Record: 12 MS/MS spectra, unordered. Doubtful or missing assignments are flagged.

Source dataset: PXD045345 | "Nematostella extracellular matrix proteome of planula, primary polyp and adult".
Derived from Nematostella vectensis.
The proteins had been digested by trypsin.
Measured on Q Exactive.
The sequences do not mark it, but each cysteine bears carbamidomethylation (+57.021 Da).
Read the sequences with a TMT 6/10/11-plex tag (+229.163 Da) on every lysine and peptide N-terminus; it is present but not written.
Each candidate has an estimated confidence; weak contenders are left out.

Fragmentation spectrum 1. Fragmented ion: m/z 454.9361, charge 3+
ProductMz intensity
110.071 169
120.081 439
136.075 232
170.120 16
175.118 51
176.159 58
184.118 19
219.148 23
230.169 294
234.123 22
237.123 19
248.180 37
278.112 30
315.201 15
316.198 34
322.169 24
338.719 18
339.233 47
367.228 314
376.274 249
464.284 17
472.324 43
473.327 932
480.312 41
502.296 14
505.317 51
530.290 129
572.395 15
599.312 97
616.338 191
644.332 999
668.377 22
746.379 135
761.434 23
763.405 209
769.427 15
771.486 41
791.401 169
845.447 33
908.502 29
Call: HYNFVPK
Estimated probability: 85%
Other candidates: none found
Labelled peaks: {"110.071": "Imm-H", "120.081": "Imm-F", "136.075": "Imm-Y", "184.118": "b1++", "230.169": "whole tag", "278.112": "int. YN", "339.233": "a1+", "367.228": "b1+", "376.274": "y1+", "473.327": "y2+", "502.296": "a2+", "530.290": "b2+", "572.395": "y3+", "616.338": "a3+", "644.332": "b3+", "763.405": "a4+", "791.401": "b4+"}

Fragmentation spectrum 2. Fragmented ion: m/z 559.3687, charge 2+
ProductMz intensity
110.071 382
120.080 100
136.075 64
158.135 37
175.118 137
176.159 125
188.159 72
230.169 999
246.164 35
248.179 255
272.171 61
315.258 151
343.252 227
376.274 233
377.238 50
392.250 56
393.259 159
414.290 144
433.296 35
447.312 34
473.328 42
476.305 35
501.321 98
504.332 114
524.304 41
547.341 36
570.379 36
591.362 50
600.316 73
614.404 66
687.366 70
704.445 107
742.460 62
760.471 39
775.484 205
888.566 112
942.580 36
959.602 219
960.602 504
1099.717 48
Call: LASLGAK
Estimated probability: 95%
Other candidates: none found
Labelled peaks: {"230.169": "whole tag", "315.258": "a1+", "343.252": "b1+", "376.274": "y1+", "414.290": "b2+", "447.312": "y2+", "473.328": "a3+", "501.321": "b3+", "504.332": "y3+", "614.404": "b4+", "704.445": "y5+", "742.460": "b6+", "775.484": "y6+"}

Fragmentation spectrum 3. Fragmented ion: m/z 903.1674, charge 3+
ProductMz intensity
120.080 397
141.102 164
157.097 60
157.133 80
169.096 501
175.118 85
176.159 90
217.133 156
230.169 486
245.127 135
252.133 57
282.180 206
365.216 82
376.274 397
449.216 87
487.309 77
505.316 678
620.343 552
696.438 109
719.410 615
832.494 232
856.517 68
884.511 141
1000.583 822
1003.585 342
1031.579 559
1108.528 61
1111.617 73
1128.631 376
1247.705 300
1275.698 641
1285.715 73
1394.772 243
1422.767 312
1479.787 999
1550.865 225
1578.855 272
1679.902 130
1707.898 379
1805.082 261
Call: TRPGAATFPFFGVEPAIVDEK
Estimated probability: 99%
Other candidates: none found
Labelled peaks: {"120.080": "Imm-F", "141.102": "int. PA-CO", "157.097": "int. GV", "169.096": "int. PA", "217.133": "int. FP-CO", "230.169": "whole tag", "245.127": "int. FP", "282.180": "int. PAI", "376.274": "y1+", "449.216": "int. PFFG", "487.309": "y2-H2O+", "505.316": "y2+", "620.343": "y3+", "719.410": "y4+", "832.494": "y5+", "856.517": "a7+", "884.511": "b7+", "1000.583": "y7+", "1003.585": "a8+", "1031.579": "b8+", "1128.631": "b9+", "1247.705": "a10+", "1275.698": "b10+", "1285.715": "y10+", "1394.772": "a11+", "1422.767": "b11+", "1479.787": "b12+", "1550.865": "a13+", "1578.855": "b13+", "1679.902": "a14+", "1707.898": "b14+"}

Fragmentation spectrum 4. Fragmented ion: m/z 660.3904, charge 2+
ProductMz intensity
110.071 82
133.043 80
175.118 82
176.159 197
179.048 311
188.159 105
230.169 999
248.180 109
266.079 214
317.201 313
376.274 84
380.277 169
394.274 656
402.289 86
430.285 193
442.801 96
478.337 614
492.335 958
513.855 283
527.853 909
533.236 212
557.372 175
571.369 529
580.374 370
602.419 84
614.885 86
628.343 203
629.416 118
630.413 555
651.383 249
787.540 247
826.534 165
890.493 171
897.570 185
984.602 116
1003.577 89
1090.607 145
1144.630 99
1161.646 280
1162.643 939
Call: unknown

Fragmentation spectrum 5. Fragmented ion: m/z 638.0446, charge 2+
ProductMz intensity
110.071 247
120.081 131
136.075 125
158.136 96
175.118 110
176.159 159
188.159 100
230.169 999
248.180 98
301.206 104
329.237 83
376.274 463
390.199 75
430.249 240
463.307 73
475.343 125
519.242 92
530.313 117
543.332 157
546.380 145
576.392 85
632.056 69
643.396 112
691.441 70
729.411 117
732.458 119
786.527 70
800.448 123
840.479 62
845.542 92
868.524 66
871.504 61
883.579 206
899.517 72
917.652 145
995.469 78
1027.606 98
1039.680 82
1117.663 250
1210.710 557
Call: unassigned

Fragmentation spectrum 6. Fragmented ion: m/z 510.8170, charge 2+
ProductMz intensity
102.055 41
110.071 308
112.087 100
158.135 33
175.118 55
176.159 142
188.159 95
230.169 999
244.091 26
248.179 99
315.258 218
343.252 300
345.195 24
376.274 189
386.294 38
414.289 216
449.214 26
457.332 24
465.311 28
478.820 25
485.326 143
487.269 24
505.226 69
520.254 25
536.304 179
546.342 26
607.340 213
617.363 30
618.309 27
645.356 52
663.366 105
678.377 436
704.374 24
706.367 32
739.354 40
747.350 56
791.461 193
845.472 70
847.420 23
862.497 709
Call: not identified

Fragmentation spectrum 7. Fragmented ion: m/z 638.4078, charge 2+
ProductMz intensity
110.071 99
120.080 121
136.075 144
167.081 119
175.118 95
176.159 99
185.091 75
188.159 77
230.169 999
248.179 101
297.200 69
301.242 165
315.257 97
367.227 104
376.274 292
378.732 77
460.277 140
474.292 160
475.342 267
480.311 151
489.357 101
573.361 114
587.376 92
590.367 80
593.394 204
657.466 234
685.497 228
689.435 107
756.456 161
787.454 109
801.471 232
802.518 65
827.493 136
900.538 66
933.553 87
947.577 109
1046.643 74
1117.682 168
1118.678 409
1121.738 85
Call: VMLLDVK
Estimated probability: 60%
Other candidates: MLLDVVK (prob. 25%)
Another sequence also explains some of the peaks.
Labelled peaks, taking the likeliest candidate: {"230.169": "whole tag", "301.242": "a1+", "376.274": "y1+", "460.277": "b2+", "474.292": "y6++", "475.342": "y2+", "573.361": "b3+", "590.367": "y3+", "801.471": "b5+", "900.538": "b6+", "947.577": "y6+"}

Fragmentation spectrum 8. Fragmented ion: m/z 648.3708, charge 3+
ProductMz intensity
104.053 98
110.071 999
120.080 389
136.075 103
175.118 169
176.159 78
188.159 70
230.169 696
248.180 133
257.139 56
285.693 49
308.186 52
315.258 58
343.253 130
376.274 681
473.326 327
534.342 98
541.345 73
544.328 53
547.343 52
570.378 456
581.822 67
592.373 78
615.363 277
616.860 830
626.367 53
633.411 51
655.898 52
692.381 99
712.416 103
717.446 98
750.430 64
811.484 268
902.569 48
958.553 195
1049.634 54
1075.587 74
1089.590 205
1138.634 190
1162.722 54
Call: LNSAPVFMHFPPK
Estimated probability: 99%
Other candidates: none found
Labelled peaks: {"104.053": "Imm-M", "110.071": "Imm-H", "120.080": "Imm-F", "230.169": "whole tag", "285.693": "y3++", "315.258": "a1+", "343.253": "b1+", "376.274": "y1+", "473.326": "y2+", "544.328": "b3+", "570.378": "y3+", "615.363": "b4+", "712.416": "b5+", "717.446": "y4+", "811.484": "b6+", "958.553": "b7+", "1089.590": "b8+"}

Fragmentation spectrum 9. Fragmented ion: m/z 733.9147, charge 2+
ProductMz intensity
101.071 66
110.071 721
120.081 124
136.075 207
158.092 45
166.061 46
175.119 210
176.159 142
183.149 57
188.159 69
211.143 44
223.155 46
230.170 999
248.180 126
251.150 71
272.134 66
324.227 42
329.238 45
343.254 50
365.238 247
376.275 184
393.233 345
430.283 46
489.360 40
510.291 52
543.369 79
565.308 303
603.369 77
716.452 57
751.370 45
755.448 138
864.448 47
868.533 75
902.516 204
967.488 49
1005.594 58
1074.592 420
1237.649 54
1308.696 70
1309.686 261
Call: YPLLADLYNR
Estimated probability: 85%
Other candidates: none found
Labelled peaks: {"136.075": "Imm-Y", "158.092": "y1-NH3+", "175.119": "y1+", "230.170": "whole tag", "272.134": "y2-NH3+", "324.227": "int. PLL", "365.238": "a1+", "393.233": "b1+", "510.291": "int. PLLAD", "565.308": "y4+", "603.369": "b3+", "716.452": "b4+", "751.370": "y6+", "864.448": "y7+", "902.516": "b6+", "1074.592": "y9+"}

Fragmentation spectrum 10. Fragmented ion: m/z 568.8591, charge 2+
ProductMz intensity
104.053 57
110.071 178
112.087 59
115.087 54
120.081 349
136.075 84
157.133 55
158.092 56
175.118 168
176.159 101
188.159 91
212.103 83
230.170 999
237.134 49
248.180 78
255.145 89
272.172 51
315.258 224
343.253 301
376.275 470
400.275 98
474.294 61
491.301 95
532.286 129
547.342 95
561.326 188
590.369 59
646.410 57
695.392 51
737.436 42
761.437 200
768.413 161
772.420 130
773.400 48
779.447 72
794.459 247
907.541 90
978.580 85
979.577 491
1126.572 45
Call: unassigned

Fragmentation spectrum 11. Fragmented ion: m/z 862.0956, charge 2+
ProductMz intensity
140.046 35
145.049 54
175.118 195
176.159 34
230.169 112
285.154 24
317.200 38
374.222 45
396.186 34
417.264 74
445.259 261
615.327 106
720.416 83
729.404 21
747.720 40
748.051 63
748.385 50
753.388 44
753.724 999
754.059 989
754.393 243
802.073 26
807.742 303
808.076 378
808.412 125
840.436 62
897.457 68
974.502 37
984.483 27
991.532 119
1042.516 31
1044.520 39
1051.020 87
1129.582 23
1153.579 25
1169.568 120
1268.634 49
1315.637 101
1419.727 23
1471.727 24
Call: not identified

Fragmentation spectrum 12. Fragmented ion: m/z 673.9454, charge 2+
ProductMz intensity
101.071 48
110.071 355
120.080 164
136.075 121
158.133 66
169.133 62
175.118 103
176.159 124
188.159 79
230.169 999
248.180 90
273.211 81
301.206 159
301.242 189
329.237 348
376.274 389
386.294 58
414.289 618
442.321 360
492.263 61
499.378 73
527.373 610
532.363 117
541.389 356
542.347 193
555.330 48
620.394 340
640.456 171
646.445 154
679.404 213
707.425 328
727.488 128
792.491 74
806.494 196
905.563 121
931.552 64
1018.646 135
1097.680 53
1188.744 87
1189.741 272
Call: VLVVSPFK
Estimated probability: 95%
Other candidates: none found
Labelled peaks: {"120.080": "Imm-F", "230.169": "whole tag", "301.242": "a1+", "329.237": "b1+", "376.274": "y1+", "442.321": "b2+", "541.389": "b3+", "620.394": "y3+", "640.456": "b4+", "707.425": "y4+", "727.488": "b5+", "806.494": "y5+", "905.563": "y6+", "1018.646": "y7+"}